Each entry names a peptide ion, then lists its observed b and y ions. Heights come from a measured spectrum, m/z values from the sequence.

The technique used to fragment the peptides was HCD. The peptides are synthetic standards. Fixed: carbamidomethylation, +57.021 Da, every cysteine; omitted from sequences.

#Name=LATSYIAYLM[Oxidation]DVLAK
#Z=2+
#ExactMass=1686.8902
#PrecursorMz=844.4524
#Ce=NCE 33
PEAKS
147.113, 23 y1
185.128, 92 b2
218.150, 41 y2
286.176, 33 b3
331.234, 50 y3
373.208, 9 b4
430.302, 40 y4
536.271, 28 b5
545.329, 29 y5
649.356, 6 b6
658.352, 2 y11^2+
692.365, 35 y6
720.393, 4 b7
805.449, 42 y7
883.456, 2 b8
968.512, 56 y8
1039.549, 100 y9
1152.633, 43 y10
1315.697, 12 y11
1402.729, 8 y12
1503.776, 4 y13
//

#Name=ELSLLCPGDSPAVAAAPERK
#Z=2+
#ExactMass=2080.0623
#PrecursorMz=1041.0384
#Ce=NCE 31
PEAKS
147.113, 1 y1
243.134, 12 b2
303.214, 6 y2
330.166, 20 b3
443.250, 20 b4
505.293, 1 y10^2+
529.309, 22 y4
548.809, 1 y11^2+
556.334, 11 b5
600.346, 13 y5
634.833, 1 y13^2+
671.383, 10 y6
683.360, 18 y14^2+
716.365, 5 b6
742.421, 19 y7
763.375, 18 y15^2+
819.917, 3 y16^2+
841.489, 5 y8
876.459, 2 y17^2+
912.526, 3 y9
919.975, 4 y18^2+
976.517, 1 y19^2+
1009.579, 22 y10
1072.498, 1 b10
1096.611, 35 y11
1211.638, 5 y12
1240.588, 1 b12
1268.659, 8 y13
1365.712, 100 y14
1525.743, 32 y15
1552.768, 1 b16
1638.827, 8 y16
1838.943, 1 y18
//

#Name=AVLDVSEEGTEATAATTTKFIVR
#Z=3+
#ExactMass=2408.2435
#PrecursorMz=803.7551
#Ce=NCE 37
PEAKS
171.113, 100 b2
175.119, 42 y1
274.187, 12 y2
284.197, 12 b3
387.271, 12 y3
399.224, 36 b4
534.340, 25 y4
640.372, 9 y12^2+
662.435, 14 y5
763.482, 15 y6
783.928, 10 y15^2+
848.449, 7 y16^2+
864.530, 24 y7
965.578, 53 y8
1036.615, 70 y9
1107.652, 58 y10
1208.700, 58 y11
1279.737, 43 y12
1408.779, 22 y13
1509.827, 9 y14
1566.849, 19 y15
//

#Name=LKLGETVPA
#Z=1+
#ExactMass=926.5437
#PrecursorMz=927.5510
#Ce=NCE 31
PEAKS
187.108, 14 y2
242.186, 10 b2
355.270, 10 b3
541.334, 17 b5
642.382, 15 b6
741.451, 100 b7
//

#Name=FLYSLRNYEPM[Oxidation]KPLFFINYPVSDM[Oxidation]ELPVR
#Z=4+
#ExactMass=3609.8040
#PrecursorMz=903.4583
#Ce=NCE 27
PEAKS
175.119, 10 y1
261.160, 21 b2
274.187, 2 y2
371.240, 59 y3
380.705, 3 y6^2+
424.223, 3 b3
438.218, 2 y7^2+
481.734, 6 y8^2+
484.324, 15 y4
511.255, 2 b4
529.277, 1 b8^2+
579.795, 100 y10^2+
593.798, 9 b9^2+
613.367, 11 y5
624.339, 1 b5
661.326, 19 y11^2+
688.354, 3 b16^3+
718.348, 1 y12^2+
726.048, 1 b17^3+
760.402, 9 y6
764.062, 3 b18^3+
780.440, 5 b6
818.417, 9 b19^3+
828.416, 1 b13^2+
875.429, 12 y7
884.958, 1 b14^2+
894.483, 4 b7
944.464, 3 y23^3+
958.492, 6 b15^2+
962.461, 42 y8
1032.027, 10 b16^2+
1057.547, 8 b8
1061.530, 14 y9
1088.569, 8 b17^2+
1145.590, 33 b18^2+
1158.582, 66 y10
1186.589, 47 b9
1213.118, 2 y20^2+
1227.122, 12 b19^2+
1321.646, 3 y11
1325.182, 3 b21^2+
1430.677, 3 b11
1435.689, 3 y12
//

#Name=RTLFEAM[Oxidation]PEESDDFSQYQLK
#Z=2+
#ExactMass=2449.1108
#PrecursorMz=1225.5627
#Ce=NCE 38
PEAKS
147.113, 30 y1
260.197, 41 y2
388.255, 16 y3
518.309, 19 b4
551.319, 38 y4
647.351, 50 b5
679.377, 4 y5
718.388, 40 b6
766.409, 10 y6
865.424, 100 b7
913.478, 12 y7
1028.505, 11 y8
1091.519, 10 b9
1220.562, 10 b10
1359.606, 11 y11
//

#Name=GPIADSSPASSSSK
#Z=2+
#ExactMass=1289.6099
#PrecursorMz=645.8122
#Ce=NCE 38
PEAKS
147.113, 7 y1
155.081, 100 b2
234.145, 6 y2
268.166, 34 b3
321.177, 10 y3
339.203, 14 b4
408.209, 14 y4
454.230, 7 b5
495.241, 19 y5
541.262, 2 b6
566.278, 3 y6
617.302, 6 y13^2+
628.294, 5 b7
663.331, 60 y7
750.363, 23 y8
837.395, 42 y9
952.422, 60 y10
1023.459, 89 y11
1136.543, 19 y12
//